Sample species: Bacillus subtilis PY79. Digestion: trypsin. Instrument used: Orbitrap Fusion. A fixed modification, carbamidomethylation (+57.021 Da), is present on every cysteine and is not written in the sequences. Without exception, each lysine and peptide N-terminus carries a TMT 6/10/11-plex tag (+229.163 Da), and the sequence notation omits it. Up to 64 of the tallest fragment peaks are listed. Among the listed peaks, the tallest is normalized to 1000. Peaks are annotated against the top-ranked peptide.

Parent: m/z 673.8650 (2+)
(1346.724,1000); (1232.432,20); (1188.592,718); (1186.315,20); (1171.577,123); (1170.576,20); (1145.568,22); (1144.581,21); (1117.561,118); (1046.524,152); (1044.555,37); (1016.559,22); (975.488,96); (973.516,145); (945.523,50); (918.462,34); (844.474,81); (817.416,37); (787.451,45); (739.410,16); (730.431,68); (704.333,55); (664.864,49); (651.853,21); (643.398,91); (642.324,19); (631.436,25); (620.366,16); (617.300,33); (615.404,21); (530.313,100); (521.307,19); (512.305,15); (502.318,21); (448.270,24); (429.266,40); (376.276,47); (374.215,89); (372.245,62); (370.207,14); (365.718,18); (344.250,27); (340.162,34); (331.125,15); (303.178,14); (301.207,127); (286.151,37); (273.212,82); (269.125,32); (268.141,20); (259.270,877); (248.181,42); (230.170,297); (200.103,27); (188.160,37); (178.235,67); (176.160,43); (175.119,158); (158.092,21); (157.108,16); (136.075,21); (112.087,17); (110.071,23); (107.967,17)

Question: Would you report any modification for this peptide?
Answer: No, none to report.

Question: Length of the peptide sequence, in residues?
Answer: The peptide has 12 residues.

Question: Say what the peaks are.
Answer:
y1 +R: 175.119
y2 +Q: 303.178
y3 +A: 374.215
y6 +GGE: 617.300
y7 +S: 704.333
y8 +L: 817.416
y9 +T: 918.462
y10 +G: 975.488
y11 +A: 1046.524
b1 +A: 301.207
b2 +A: 372.245
b3 +G: 429.266
b4 +T: 530.313
b5 +L: 643.398
b6 +S: 730.431
b7 +G: 787.451
b8 +G: 844.474
b9 +E: 973.516
b10 +A: 1044.555
y1-H2O: 157.108
y1-NH3: 158.092
y2-NH3: 286.151
b4-H2O: 512.305
a1: 273.212
a2: 344.250
a4: 502.318
a5: 615.404
a9: 945.523
a10: 1016.559
parent-H2O++: 664.864
parent: 1346.724
internal SGGE: 331.125
R-NH3 immonium: 112.087
cleaved tag: 230.170

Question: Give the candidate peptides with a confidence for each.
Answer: AAGTLSGGEAQR - 99%